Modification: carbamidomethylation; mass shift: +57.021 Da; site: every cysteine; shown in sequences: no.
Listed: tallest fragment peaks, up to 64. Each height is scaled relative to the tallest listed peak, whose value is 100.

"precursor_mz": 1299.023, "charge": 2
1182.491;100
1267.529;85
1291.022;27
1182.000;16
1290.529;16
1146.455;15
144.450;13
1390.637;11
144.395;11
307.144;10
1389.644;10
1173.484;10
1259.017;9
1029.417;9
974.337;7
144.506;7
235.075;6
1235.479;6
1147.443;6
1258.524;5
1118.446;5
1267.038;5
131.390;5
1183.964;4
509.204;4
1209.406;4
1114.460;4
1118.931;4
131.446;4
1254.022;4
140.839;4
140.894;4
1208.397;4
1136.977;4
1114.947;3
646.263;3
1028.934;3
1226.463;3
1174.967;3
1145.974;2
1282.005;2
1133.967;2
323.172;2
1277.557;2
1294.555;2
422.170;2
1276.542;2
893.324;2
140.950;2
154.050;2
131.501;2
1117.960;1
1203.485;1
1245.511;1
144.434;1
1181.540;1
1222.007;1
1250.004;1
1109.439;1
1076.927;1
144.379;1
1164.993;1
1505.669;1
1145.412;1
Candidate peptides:
1. SM[+15.9949]PPQCSCEDIRLNSCHSDCK (90%)
Monoisotopic mass: 2596.0233 Da
Matched intensity: 17%
Fragment assignments:
  307.14 y2
  422.17 y3
  509.20 y4
  646.26 y5
  893.32 y7
  1276.54 y10
  1389.64 y11
  1182.00 y19 2+
  235.08 b2
  1208.40 b10
  1173.48 y19-NH3 2+
  1209.41 b10 iso1
  1390.64 y11 iso1

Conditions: Sample details: material: tempeh; extract: SDS lysate, S-Trap tryptic peptides. Enzyme: trypsin. Acquisition details: instrument Orbitrap Exploris 480, fragmentation HCD.